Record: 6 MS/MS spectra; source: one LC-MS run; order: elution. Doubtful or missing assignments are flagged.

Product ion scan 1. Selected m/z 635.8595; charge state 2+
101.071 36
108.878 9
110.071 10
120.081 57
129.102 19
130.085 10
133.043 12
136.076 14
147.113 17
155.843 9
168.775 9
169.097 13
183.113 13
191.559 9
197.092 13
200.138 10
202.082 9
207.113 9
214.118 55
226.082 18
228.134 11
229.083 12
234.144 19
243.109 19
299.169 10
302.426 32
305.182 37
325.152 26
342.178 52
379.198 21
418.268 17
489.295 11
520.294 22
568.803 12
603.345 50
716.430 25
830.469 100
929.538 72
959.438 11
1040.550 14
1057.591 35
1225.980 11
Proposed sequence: VNQVNINALASK
Probability correct: 0.99
Modifications: none
Monoisotopic mass: 1269.7041 Da
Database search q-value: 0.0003
Precursor neutral mass: 1269.704 Da
Order not shown by the fragments: V1-N2
Assigned peaks: immonium Q (101.071), y1-H2O (129.102), y1-NH3 (130.085), y1 (147.113), b2-NH3 (197.092), internal-QV-CO (200.138), b2 (214.118), internal-QV (228.134), y2 (234.144), internal-NQ (243.109), internal-INA (299.169), y3 (305.182), b3-NH3 (325.152), b3 (342.178), y4 (418.268), y5 (489.295), y10-H2O 2+ (520.294), y6 (603.345), y7 (716.430), y8 (830.469), y9 (929.538), y10 (1057.591)

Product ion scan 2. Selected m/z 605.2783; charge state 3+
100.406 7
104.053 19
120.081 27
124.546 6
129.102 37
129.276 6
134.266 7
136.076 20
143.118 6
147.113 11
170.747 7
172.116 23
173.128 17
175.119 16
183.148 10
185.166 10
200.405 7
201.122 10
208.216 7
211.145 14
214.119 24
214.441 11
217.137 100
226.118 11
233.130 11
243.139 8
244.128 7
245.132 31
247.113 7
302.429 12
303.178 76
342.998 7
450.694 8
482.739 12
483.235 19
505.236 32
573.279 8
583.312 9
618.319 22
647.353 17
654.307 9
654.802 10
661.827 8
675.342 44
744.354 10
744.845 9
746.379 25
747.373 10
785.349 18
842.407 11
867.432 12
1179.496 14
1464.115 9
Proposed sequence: MLFDKN[Deamidated]GNM[Oxidation]AGISDQR
Probability correct: 0.85
Lower-ranked matches: MLFDKNGN[Deamidated]M[Oxidation]AGISDQR (0.15)
The peaks do not settle the modification site.
Modifications: deamidation on N6 and oxidation on M9
Monoisotopic mass: 1812.8135 Da
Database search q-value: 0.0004
Precursor neutral mass: 1812.813 Da
Order not shown by the fragments: M1-L2, F3-D4, N6-M9, S13-D14
Assigned peaks (first sequence): immonium M (104.053), immonium F (120.081), internal-IS-CO (173.128), y1 (175.119), internal-IS (201.122), a2 (217.137), internal-DK (244.128), b2 (245.132), y2 (303.178), y4 (505.236), y5 (618.319), y12 2+ (654.307), y6 (675.342), y7 (746.379), y14 2+ (785.349), y11 (1179.496)

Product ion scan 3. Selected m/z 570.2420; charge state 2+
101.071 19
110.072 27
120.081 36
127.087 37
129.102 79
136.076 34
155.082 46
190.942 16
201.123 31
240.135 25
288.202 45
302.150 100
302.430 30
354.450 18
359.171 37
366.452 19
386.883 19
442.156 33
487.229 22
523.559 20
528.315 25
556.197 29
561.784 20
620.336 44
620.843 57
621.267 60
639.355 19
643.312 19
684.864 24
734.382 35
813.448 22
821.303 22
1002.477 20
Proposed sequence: NPDNDPQGPW
Probability correct: 0.85
Modifications: none
Monoisotopic mass: 1138.4680 Da
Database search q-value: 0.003
Precursor neutral mass: 1138.469 Da
Order not shown by the fragments: N1-D5, P9-W10
Assigned peaks: immonium Q (101.071), y2 (302.150), y3 (359.171), y4 (487.229), b5 (556.197), b8-NH3 (821.303)

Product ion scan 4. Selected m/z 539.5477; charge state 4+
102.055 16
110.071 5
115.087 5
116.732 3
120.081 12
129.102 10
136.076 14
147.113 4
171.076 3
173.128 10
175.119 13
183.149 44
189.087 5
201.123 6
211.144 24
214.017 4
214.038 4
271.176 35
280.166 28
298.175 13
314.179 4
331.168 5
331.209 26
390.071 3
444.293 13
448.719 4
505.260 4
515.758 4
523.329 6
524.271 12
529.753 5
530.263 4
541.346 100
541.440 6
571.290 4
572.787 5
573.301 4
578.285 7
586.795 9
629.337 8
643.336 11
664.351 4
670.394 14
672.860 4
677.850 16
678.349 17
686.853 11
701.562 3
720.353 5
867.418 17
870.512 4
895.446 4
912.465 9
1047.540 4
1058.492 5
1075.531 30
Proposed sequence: VTFHNK[Carbamidomethyl]GAYPLSIEPIGVR
Probability correct: 0.40
Lower-ranked matches: VTFH[Carbamidomethyl]NKGAYPLSIEPIGVR (0.30)
The peaks do not settle the modification site.
Precursor neutral mass: 2154.162 Da
Assigned peaks (first sequence): immonium E (102.055), immonium H (110.071), immonium F (120.081), immonium Y (136.076), a2 (173.128), y1 (175.119), internal-PL-CO (183.149), b2 (201.123), internal-PL (211.144), y5 2+ (271.176), internal-PLS-H2O (280.166), internal-PLS (298.175), y3-NH3 (314.179), y3 (331.209), y4 (444.293), b9-NH3 2+ (529.753), y5 (541.346), b10-NH3 2+ (578.285), b10 2+ (586.795), b11 2+ (643.336), y6 (670.394), b12-H2O 2+ (677.850), b12-H2O 2+ iso1 (678.349), b12 2+ (686.853), y8 (870.512), b8-NH3 (895.446), b8 (912.465), a9 (1047.540), b9 (1075.531)

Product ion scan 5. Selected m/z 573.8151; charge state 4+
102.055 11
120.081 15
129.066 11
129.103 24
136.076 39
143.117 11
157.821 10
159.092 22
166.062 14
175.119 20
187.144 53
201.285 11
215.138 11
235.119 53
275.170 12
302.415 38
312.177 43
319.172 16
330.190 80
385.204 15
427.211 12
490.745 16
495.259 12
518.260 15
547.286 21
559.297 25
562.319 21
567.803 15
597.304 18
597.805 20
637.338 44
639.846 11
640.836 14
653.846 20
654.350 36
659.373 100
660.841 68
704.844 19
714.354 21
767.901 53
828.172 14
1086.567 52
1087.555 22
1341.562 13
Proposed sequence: TLPHPNLHGPEILDVPSTVQK
Probability correct: 0.90
Modifications: none
Monoisotopic mass: 2291.2274 Da
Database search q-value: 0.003
Precursor neutral mass: 2291.231 Da
Order not shown by the fragments: T1-L2, P3-E11, L13-D14, S17-V19, Q20-K21
Assigned peaks: immonium E (102.055), y1-H2O (129.103), a2 (187.144), b2 (215.138), y2 (275.170), y6 2+ (330.190), internal-VPST (385.204), internal-PHPNL (559.297), y5 (562.319), b11 2+ (597.304), b11 2+ iso1 (597.805), b12 2+ (653.846), y6 (659.373), b14 2+ (767.901)

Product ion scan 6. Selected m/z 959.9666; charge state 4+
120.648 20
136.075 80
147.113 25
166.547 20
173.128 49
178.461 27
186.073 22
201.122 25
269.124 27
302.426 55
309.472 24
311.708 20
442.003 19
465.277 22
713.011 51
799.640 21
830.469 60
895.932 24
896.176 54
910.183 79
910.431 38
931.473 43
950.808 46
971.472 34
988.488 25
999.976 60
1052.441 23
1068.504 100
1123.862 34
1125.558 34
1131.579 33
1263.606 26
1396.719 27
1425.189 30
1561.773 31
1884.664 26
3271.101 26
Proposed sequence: SLGPNSC[Carbamidomethyl]SANGPGLYLIHGPNLYC[Carbamidomethyl]YSDVEK[Carbamidomethyl]LNAAK
Probability correct: 0.35
Precursor neutral mass: 3835.837 Da
Assigned peaks: immonium Y (136.075), y1 (147.113), a2 (173.128), b2 (201.122), internal-GPN (269.124), y8 2+ (465.277), y7 (830.469), y24 3+ (931.473), y16 2+ (971.472), y26 3+ (988.488), y17 2+ (999.976), y18 2+ (1068.504), y10 (1131.579), y24 2+ (1396.719)

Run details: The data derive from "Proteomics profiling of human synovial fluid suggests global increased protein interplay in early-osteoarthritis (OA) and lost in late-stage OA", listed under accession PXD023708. The sample was prepared from Homo sapiens. Sample details: material: synovial fluid; clinical group: knee osteoarthritis. The peptides come from proteins digested with trypsin. Instrument used: Q Exactive HF-X. Fragmentation used: HCD.